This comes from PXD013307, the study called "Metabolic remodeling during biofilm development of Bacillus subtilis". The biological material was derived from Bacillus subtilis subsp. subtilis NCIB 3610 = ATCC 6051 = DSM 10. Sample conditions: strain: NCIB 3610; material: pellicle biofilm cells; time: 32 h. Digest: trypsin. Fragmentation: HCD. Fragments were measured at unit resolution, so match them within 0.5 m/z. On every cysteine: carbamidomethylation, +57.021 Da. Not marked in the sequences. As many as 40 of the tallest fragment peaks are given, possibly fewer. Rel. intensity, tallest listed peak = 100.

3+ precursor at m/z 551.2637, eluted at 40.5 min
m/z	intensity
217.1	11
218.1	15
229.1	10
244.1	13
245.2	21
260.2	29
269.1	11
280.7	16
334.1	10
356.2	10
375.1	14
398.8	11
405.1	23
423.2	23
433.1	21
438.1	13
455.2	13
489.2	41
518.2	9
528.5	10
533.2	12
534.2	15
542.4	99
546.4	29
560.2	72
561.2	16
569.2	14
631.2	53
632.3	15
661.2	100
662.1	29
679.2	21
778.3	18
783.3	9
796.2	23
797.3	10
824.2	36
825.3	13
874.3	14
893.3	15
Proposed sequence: VALSEMQDFAAGTSS(-18.01)R (0.25) / VALSEMQDFAAGTS(-18.01)SR (0.10)
Positional isomers that this scan does not fully resolve.
Measured neutral mass: 1650.769 Da
Peak annotations under the best match:
217.1	11	none
218.1	15	none
229.1	10	none
244.1	13	y2
245.2	21	y5²⁺
260.2	29	none
269.1	11	none
280.7	16	y6²⁺
334.1	10	none
356.2	10	none
375.1	14	none
398.8	11	none
405.1	23	none
423.2	23	none
433.1	21	none
438.1	13	none
455.2	13	none
489.2	41	y5
518.2	9	none
528.5	10	none
533.2	12	none
534.2	15	none
542.4	99	none
546.4	29	none
560.2	72	y6
561.2	16	y6+i
569.2	14	none
631.2	53	y7 or b6
632.3	15	none
661.2	100	b13²⁺
662.1	29	none
679.2	21	none
778.3	18	y8
783.3	9	none
796.2	23	none
797.3	10	none
824.2	36	none
825.3	13	none
874.3	14	b8
893.3	15	y9